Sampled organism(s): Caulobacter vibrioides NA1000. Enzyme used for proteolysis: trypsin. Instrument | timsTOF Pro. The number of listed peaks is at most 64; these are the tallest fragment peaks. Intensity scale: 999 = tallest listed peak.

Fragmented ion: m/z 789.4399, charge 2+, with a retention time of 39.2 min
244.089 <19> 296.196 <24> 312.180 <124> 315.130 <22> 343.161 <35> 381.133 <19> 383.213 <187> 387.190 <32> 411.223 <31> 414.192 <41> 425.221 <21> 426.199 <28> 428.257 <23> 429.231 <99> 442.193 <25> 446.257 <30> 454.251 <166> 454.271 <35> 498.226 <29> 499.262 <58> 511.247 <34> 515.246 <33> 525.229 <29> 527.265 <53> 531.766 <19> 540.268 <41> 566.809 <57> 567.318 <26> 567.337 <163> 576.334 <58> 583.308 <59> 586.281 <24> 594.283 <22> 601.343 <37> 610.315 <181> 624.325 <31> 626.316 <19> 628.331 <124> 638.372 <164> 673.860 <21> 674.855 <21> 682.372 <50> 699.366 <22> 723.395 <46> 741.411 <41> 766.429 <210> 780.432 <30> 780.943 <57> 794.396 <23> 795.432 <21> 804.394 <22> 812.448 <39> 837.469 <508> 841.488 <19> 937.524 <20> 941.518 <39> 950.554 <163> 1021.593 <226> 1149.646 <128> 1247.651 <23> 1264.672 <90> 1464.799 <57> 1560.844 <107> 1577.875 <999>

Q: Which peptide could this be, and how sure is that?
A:
- LTVDQALAQAIAAHR	0.99

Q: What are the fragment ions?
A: precursor 1577.875, y8 837.469, y10 1021.593, y7 766.429, y3 383.213, b6-18 610.315, y4 454.251, y6 638.372, y9 950.554, y5 567.337, y11 1149.646, b6 628.331, y2 312.180, b4 429.231, y12 1264.672, y11-17(2+) 566.809, y14 1464.799, y13(2+) 682.372, b7-18 723.395, b5-17 540.268, b7 741.411, b8 812.448, int(VDQ) 343.161, y12-17(2+) 624.325, b4-18 411.223, precursor-18(2+) 780.432, b3-18 296.196, y12-17 1247.651, int(DQA) 315.130, y13-17(2+) 673.860, b8-17 795.432

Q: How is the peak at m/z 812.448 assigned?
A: That's b8 at m/z 812.448, in other words the first 8 residues (LTVDQALA), charge 1+.

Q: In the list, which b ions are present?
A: b4, b6, b7 and b8.

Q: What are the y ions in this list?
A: y2, y3, y4, y5, y6, y7, y8, y9, y10, y11, y12, y13 and y14.